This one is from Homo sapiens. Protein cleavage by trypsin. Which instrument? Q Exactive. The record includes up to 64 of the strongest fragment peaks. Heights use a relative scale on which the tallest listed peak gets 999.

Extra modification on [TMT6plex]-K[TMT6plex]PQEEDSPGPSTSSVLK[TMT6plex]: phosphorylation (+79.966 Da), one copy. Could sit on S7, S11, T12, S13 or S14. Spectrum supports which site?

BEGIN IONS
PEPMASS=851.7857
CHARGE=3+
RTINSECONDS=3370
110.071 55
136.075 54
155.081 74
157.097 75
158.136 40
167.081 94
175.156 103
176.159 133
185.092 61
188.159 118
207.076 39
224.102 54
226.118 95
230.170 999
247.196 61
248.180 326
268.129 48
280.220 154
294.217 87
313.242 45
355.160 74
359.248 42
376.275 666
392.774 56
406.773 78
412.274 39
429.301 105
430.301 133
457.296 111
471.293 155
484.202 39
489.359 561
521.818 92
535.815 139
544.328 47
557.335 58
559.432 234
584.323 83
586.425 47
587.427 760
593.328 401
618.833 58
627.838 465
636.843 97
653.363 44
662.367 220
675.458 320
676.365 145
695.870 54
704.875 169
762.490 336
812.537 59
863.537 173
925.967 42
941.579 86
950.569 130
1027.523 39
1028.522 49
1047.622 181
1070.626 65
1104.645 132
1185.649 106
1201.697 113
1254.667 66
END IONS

Ion evidence (y7 at 950.569, y8 at 1047.622 and y9 at 1104.645) fits S7, not S11. ion(s): y6 at 863.537, y8 at 1047.622 and y9 at 1104.645 | fits: S7 | does not fit: T12. Ion(s) y5 at 762.490, y6 at 863.537 and y8 at 1047.622: match for S7, no match for S13. The site is S7: [TMT6plex]-K[TMT6plex]PQEEDS[Phospho]PGPSTSSVLK[TMT6plex].

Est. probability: 0.99
Annotation: {"whole tag": 230.170, "b1": 587.427, "y1": 376.275, "y2": 489.359, "b7-H3PO4^2+": 627.838, "b6^2+": 593.328, "y5": 762.490, "y4": 675.458, "a1": 559.432, "y8": 1047.622, "y6": 863.537, "b9-H3PO4^2+": 704.875, "b4^2+": 471.293, "b8-H3PO4^2+": 676.365, "b5^2+": 535.815, "y9": 1104.645, "y7": 950.569, "y10": 1201.697, "b6": 1185.649, "int. PQ": 226.118, "int. PS-H2O": 167.081, "b1^2+": 294.217, "b4": 941.579, "b6-H2O^2+": 584.323, "b3^2+": 406.773, "int. PS-CO": 157.097, "int. PG": 155.081, "int. PQE": 355.160, "b7-H3PO4": 1254.667, "b5": 1070.626, "int. PS": 185.092, "b3": 812.537, "y1-NH3": 359.248, "int. PQEE": 484.202}